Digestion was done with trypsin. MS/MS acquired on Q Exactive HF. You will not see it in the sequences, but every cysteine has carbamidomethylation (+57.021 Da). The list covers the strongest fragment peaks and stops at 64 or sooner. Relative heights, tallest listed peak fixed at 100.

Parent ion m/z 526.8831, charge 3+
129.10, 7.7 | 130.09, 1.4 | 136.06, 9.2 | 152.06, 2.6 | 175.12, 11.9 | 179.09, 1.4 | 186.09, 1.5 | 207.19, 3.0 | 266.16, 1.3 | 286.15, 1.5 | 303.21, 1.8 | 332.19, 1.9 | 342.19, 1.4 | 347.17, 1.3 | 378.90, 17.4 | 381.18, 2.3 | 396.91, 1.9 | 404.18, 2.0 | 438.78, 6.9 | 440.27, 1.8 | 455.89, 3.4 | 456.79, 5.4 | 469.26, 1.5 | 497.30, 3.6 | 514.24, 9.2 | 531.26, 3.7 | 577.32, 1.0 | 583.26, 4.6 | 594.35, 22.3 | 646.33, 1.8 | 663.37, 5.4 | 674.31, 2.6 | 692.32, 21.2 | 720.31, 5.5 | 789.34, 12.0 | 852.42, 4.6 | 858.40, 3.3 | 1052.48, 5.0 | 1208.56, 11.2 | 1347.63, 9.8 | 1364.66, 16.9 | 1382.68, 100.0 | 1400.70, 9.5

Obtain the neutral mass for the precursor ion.
Multiplying (m/z − 1.00728) by 3 gives a neutral mass of 1577.627 Da.

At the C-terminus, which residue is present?
R, that is, arginine.

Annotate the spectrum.
  175.12 y1 +R
  303.21 y2 +K
  440.27 y3 +H
  497.30 y4 +G
  594.35 y5 +P
  381.18 y6^2 +S[+79.9663]
  186.09 b2 +GQ
  342.19 b3 +R
  514.24 b5 +GD
  577.32 y5-NH3
  663.37 y6-H3PO4
  332.19 y6-H3PO4^2
  583.26 b6-H3PO4
  720.31 b7-H3PO4

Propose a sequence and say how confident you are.
GQRGDS[+79.9663]HS[+79.9663]PGHKR - 0.99